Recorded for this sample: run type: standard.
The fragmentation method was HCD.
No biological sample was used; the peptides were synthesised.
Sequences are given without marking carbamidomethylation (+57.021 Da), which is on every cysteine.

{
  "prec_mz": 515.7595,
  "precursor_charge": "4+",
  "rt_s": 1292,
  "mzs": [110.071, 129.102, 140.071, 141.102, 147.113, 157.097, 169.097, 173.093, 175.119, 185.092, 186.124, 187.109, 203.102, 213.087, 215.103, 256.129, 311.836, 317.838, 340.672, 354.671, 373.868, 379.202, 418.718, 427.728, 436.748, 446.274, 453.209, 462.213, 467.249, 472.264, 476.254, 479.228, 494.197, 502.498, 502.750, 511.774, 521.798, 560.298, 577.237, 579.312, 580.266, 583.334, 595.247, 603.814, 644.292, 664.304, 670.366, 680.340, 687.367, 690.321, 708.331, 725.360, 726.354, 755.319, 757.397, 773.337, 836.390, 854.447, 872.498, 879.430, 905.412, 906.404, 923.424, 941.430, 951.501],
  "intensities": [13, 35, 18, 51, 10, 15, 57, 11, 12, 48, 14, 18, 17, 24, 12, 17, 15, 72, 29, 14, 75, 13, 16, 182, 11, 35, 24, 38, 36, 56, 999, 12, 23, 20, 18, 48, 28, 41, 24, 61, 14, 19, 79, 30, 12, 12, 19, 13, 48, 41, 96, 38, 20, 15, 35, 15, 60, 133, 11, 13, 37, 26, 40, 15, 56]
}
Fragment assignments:
476.254	y_9(2+)
427.728	y_8(2+)
854.447	y_8
708.331	b_7-H2O
595.247	b_6-H2O
373.868	y_11(3+)
317.838	y_9(3+)
836.390	b_8-H2O
169.097	int(PA)
951.501	y_9
141.102	int(PA-CO)
511.774	y_10(2+)
185.092	int(SP)
560.298	y_11(2+)
923.424	b_9-H2O
462.213	b_9-H2O(2+)
467.249	y_9-H2O(2+)
757.397	y_7
446.274	y_4
603.814	y_12(2+)
213.087	b_2-H2O
494.197	b_5-H2O
583.334	y_5
670.366	y_6
256.129	int(SPA)
203.102	a_2
418.718	y_8-H2O(2+)
157.097	int(SP-CO)
941.430	b_9
354.671	b_7-H2O(2+)
110.071	immonium H
379.202	y_7(2+)
175.119	y_1
Shortlist:
1) ETGSHTLQSPAPPSSHSLAR [secure, 99%]
Calculated monoisotopic mass: 2059.0083 Da
Matched intensity: 77%